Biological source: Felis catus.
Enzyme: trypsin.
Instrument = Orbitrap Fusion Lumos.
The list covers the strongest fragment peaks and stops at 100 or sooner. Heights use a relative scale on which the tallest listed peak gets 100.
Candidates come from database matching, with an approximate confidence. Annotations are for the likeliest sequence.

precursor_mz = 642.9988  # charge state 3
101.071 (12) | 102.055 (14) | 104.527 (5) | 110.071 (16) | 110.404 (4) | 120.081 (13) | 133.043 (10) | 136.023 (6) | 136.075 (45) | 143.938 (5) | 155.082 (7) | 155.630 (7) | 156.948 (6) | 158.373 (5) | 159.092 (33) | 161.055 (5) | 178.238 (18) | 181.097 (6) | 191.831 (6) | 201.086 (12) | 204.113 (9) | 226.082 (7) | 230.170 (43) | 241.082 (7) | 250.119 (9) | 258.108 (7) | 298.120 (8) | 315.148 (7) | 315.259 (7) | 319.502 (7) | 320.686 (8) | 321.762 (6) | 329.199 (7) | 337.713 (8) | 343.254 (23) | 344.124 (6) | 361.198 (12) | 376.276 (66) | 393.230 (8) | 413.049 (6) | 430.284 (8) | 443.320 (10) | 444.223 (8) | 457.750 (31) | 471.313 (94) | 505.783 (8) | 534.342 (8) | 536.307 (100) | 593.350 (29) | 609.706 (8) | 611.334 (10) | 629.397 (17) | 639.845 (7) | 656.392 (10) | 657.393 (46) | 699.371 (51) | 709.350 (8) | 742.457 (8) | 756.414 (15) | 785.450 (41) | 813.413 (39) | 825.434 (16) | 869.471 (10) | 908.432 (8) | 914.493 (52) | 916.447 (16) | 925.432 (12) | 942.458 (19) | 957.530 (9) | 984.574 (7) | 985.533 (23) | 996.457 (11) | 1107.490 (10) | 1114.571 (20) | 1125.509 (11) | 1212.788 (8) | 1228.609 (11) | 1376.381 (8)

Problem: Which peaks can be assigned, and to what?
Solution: 376.28 is y1, 536.31 is y2, 699.37 is y3, 813.41 is y4, 942.46 is y5, 343.25 is b1, 471.31 is b2, 657.39 is b3, 785.45 is b4, 914.49 is b5, 985.53 is b6, 1114.57 is b7, 1228.61 is b8, 925.43 is y5-NH3, 996.46 is y6-NH3, 1125.51 is y7-NH3, 315.26 is a1, 443.32 is a2, 629.40 is a3, 957.53 is a6, 201.09 is int EA, 258.11 is int QE, 315.15 is int QW, 101.07 is immonium Q, 102.06 is immonium E, 133.04 is immonium C(cam), 136.08 is immonium Y, 159.09 is immonium W, 230.17 is whole tag

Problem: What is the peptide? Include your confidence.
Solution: [TMT6plex]-LQWQEAENYC[Carbamidomethyl]K[TMT6plex] (99%)